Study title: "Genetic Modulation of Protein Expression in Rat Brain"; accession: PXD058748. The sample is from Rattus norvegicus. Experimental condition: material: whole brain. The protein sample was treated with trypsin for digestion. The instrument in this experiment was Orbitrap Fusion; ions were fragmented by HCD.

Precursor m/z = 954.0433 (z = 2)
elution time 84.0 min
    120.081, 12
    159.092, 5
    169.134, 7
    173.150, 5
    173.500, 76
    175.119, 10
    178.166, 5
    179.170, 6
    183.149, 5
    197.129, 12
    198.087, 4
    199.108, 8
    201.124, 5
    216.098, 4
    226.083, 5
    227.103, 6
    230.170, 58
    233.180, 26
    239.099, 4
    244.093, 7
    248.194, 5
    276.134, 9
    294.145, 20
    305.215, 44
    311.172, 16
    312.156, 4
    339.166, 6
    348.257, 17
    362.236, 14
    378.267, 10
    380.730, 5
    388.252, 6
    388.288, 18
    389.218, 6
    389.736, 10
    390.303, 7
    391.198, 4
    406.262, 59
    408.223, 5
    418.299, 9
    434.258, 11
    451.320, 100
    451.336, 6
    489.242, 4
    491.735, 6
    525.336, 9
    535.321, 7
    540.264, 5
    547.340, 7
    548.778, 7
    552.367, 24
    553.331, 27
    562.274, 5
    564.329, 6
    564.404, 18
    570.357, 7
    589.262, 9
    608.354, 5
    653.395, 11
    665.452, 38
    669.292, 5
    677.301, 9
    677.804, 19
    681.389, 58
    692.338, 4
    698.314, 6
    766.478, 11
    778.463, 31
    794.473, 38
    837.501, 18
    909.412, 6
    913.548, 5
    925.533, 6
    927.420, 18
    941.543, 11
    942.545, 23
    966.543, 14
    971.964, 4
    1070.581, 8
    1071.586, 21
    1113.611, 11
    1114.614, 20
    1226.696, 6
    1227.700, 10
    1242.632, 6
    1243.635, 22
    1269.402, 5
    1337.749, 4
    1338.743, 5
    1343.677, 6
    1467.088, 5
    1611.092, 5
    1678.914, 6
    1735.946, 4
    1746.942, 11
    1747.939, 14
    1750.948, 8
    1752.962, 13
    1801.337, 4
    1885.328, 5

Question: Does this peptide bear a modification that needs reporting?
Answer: Yes. Modification(s): a TMTpro tag on the N-terminus and a TMTpro tag on K11.

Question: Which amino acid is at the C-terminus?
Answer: K = lysine.

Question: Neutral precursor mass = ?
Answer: The expression (m/z − 1.00728) × 2 evaluates to 1906.072 Da.

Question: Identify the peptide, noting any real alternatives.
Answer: [TMTpro]-TFQLFEGDTLK[TMTpro]
Reliability: high, 99%

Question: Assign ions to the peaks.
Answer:
| m/z | ion |
|---|---|
| 120.081 | immonium F |
| 305.215 | intact tag |
| 378.267 | a1 |
| 389.218 | int. FQL |
| 406.262 | b1 |
| 451.320 | y1 |
| 525.336 | a2 |
| 535.321 | b2-H2O |
| 553.331 | b2 |
| 564.404 | y2 |
| 653.395 | a3 |
| 665.452 | y3 |
| 681.389 | b3 |
| 766.478 | a4 |
| 794.473 | b4 |
| 837.501 | y5 |
| 913.548 | a5 |
| 941.543 | b5 |
| 966.543 | y6 |
| 1070.581 | b6 |
| 1113.611 | y7 |
| 1226.696 | y8 |
| 1242.632 | b8 |
| 1343.677 | b9 |